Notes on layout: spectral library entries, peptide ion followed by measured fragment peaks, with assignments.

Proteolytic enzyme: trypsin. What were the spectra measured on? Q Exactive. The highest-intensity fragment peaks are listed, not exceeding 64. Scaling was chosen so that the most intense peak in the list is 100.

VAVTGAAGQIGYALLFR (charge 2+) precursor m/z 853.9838
-----
120.081; 9 [F immonium]
136.076; 6 [Y immonium]
143.118; 21 [a_2]
159.077; 12 [TG internal]
171.113; 55 [b_2]
173.129; 8 [VT-CO internal]
175.119; 27 [y_1]
183.113; 7 [VT-H2O internal]
187.144; 4
197.129; 9
200.140; 9
201.123; 20 [VT internal]
225.159; 13
228.134; 12
230.113; 23 [TGA internal]
240.134; 10 [VTG-H2O internal]
254.150; 10 [AVT-H2O internal]
257.124; 8 [AGQ internal]
258.146; 7 [VTG internal]
270.181; 19 [b_3]
272.159; 12 [AVT internal]
283.139; 7
292.130; 10 [GYA internal]
299.172; 7 [GQI internal]
301.151; 20 [TGAA internal]
301.185; 6
305.162; 6 [y_2-NH3]
311.170; 16
322.187; 17 [y_2]
329.182; 21 [AVTG internal]
353.219; 4 [b_4-H2O]
355.199; 8
371.228; 10 [b_4]
372.226; 12
382.209; 13
400.219; 37
405.215; 8 [IGYA internal]
435.272; 18 [y_3]
443.262; 7
453.247; 13
454.261; 8
471.251; 15
499.287; 10 [b_6]
548.359; 14 [y_4]
552.316; 4 [b_7-H2O]
565.309; 7
570.324; 6 [b_7]
619.390; 15 [y_5]
782.453; 13 [y_6]
839.477; 75 [y_7]
952.562; 45 [y_8]
1063.597; 4 [y_9-NH3]
1080.618; 20 [y_9]
1121.612; 7
1137.641; 100 [y_10]
1208.677; 68 [y_11]
1266.604; 6
1279.714; 18 [y_12]
1280.711; 23 [y_12+i]
1303.728; 4
1336.733; 50 [y_13]
1337.736; 54 [y_13+i]
1437.784; 36 [y_14]
1536.851; 6 [y_15]
-----
Assignment confidence: almost certain